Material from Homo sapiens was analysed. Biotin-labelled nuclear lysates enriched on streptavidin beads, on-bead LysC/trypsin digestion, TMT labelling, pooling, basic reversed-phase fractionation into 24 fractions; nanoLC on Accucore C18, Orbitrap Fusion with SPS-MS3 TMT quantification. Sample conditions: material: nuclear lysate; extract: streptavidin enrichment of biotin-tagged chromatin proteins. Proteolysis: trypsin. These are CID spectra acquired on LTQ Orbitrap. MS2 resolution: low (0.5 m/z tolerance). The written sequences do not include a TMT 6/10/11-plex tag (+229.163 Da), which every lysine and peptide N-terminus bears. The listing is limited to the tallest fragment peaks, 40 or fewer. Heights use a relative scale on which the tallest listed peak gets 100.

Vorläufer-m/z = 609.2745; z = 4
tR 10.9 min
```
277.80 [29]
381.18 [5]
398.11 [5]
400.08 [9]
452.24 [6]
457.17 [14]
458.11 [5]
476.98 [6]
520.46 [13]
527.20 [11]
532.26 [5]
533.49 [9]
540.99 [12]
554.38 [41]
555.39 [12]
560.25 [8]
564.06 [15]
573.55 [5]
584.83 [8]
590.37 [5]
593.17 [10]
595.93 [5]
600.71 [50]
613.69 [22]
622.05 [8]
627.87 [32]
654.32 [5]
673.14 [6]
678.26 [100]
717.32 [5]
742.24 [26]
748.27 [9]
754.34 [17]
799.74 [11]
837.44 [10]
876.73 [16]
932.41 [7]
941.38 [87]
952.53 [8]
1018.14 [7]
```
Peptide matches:
* MREDYDSVEQDGD(-18.01)EPGPQR	moderate, 65%
* MREDYDSVEQDGDE(-18.01)PGPQR	very weak, 15%
* MREDYDSVEQD(-18.01)GDEPGPQR	very weak, 10%
Taxon: Homo sapiens | Neutral mass: 2433.069 Da
Ions assigned under the best match: b9++ (678.26), b14++ (941.38), y5 (554.38), y5++ (277.80), b10++ (742.24), b8++ (613.69), b13++ (876.73), b7++ (564.06), y4 (457.17), b6++ (520.46), y5 M+1 (555.39), y10++ (540.99), b11++ (799.74), y8 or y15++ (837.44), y3 (400.08), y9 (952.53), b16++ (1018.14), y9++ (476.98), y4 M+1 (458.11), b4++ (381.18)